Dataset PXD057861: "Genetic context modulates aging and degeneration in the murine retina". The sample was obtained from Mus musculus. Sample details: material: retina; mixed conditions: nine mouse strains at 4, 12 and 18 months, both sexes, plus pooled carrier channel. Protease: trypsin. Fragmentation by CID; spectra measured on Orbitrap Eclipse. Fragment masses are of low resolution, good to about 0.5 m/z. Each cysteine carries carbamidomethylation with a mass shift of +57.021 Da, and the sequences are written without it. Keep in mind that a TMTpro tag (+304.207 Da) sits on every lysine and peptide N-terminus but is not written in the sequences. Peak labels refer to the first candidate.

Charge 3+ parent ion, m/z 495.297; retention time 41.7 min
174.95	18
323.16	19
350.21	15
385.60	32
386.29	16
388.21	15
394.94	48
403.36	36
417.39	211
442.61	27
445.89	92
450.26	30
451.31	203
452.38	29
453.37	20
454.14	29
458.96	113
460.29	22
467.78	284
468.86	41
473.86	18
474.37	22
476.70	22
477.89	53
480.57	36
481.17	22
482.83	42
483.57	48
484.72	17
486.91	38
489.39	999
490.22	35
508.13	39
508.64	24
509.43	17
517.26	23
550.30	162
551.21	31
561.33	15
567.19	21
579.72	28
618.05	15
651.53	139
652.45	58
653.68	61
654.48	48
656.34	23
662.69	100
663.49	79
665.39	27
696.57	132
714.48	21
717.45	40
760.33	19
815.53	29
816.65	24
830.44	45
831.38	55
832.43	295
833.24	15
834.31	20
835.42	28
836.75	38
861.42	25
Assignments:
394.94  y4++
417.39  b4++
451.31  y1+
452.38  y1+ isotope
458.96  b5-H2O++
467.78  b5++
489.39  precursor-H2O+++
517.26  b6++
550.30  y2+
551.21  y2+ isotope
651.53  y3+
652.45  y3+ isotope
696.57  b3+
Assignment: YVEHTVK, firm
Modified residues: only the fixed ones
Elemental formula: C56[13C]14H112N12[15N]4O18
Calculated mass: 1482.8692 Da
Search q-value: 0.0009
From protein: DnaJ homolog subfamily C member 8 (Dnajc8, Q6NZB0)
Residues: 129-135
Protein's organism: Mus musculus
Measured neutral mass: 1482.869 Da